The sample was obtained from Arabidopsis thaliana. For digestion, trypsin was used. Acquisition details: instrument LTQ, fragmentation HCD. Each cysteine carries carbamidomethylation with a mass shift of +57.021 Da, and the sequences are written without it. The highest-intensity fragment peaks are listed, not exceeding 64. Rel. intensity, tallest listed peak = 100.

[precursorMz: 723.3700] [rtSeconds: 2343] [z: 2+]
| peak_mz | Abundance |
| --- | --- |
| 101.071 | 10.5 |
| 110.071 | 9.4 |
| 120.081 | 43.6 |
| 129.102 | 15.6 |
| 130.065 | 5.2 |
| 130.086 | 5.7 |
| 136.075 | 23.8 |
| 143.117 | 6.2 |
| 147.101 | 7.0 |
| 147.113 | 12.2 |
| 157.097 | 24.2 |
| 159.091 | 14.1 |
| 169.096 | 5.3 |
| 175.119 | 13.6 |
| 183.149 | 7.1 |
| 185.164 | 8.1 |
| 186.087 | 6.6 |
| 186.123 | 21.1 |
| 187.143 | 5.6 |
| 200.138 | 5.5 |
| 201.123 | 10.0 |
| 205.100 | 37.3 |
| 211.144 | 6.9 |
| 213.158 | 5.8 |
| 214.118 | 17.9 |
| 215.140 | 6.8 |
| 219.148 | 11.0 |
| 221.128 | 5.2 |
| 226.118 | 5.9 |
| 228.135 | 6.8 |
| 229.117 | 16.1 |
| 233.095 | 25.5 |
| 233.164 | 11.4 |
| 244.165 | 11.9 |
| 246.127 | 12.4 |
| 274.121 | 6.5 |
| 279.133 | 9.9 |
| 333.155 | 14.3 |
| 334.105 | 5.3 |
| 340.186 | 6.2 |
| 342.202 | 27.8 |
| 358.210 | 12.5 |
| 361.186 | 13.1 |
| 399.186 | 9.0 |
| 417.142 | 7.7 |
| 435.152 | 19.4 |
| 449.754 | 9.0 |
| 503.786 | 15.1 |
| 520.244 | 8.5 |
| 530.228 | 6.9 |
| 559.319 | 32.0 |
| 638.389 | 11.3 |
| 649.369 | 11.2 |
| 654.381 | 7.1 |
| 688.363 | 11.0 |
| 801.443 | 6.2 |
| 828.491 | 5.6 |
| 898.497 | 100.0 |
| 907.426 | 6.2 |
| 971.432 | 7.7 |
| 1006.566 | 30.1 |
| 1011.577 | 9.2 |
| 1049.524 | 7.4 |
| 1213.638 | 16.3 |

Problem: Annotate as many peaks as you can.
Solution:
* 175.119 = y1 +R
* 559.319 = y5
* 688.363 = y6 +E
* 801.443 = y7 +L
* 898.497 = y8 +P
* 449.754 = y8²⁺
* 1011.577 = y9 +L
* 1213.638 = y11 +SD
* 233.095 = b2 +TM
* 435.152 = b4 +SD
* 358.210 = y3-NH3
* 417.142 = b4-H2O
* 530.228 = b5-H2O
* 205.100 = a2
* 334.105 = int MSD
* 340.186 = int PLE

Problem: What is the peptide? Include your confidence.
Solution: TMSDLPLEPSLSR (firm, 99%)

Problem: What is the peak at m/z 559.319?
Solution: m/z 559.319 is y5: the last 5 residues (PSLSR), charge 1+.

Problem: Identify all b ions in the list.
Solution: b2 and b4.

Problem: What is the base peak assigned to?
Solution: That peak, m/z 898.497, is y8: the last 8 residues (PLEPSLSR), charge 1+.